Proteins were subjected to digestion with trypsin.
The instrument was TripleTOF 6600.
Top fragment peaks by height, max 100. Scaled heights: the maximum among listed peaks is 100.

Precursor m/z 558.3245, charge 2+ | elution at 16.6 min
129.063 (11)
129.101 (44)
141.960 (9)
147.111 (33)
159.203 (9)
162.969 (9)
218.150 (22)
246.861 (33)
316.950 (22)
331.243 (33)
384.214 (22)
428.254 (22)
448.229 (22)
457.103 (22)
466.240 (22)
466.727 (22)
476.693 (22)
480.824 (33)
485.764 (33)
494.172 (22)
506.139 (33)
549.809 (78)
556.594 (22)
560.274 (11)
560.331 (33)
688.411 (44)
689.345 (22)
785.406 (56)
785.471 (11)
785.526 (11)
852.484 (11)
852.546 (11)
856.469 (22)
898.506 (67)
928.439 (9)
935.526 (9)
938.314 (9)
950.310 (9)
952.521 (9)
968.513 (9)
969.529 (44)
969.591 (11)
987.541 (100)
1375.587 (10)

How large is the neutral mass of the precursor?
It is 1114.634 Da, since (m/z − 1.00728) × 2 gives that value.

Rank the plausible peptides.
#1 KGELQQTIAK - 99%

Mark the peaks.
mz,ion
129.10,y(1)-H2O
147.11,y(1)
218.15,y(2)
428.25,b(4)
485.76,y(9)-NH3++
549.81,precursor-NH3++
560.33,y(5)
688.41,y(6)
785.41,b(7)
898.51,b(8)
952.52,b(9)-NH3
969.53,b(9)
987.54,y(9)

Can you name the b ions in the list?
b4, b7, b8 and b9.